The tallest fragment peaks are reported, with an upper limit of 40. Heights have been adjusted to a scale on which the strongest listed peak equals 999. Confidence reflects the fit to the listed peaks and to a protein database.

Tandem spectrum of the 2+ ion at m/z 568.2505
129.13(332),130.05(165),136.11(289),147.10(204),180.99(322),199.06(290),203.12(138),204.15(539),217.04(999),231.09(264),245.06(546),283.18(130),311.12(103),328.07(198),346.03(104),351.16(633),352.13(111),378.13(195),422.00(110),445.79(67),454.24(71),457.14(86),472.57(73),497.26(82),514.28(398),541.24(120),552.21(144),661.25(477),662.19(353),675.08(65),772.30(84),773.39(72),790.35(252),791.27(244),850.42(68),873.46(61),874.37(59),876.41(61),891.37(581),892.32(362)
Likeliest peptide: DETEFYFGK, probability 99%
PTMs: none
Chemical formula: C53H70N10O18
Calculated monoisotopic mass: 1134.4870 Da
Mass error: -0.4 ppm
Matched intensity: 67%
Precursor neutral mass: 1134.486 Da
Labelled peaks: y1-H2O 129.13, immonium Y 136.11, y1 147.10, y2 204.15, a2 217.04, b2 245.06, b3-H2O 328.07, b3 346.03, y3 351.16, y3 isotope 352.13, b4-H2O 457.14, y4-NH3 497.26, y4 514.28, y5 661.25, y6-H2O 772.30, y6 790.35, y7-H2O 873.46, y7 891.37, y7 isotope 892.32

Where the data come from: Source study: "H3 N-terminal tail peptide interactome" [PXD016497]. Sample: Xenopus laevis. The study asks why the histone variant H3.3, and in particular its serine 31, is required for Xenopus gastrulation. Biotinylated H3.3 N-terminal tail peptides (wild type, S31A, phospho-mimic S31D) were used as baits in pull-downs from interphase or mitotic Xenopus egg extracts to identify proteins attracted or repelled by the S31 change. Sample details: material: egg extract; extract: biotinylated H3.3 N-terminal tail peptide pull-down, streptavidin beads. The protease used was trypsin. The instrument in this experiment was Orbitrap Fusion; ions were fragmented by HCD. Expect fragment mass errors of up to 0.5 m/z.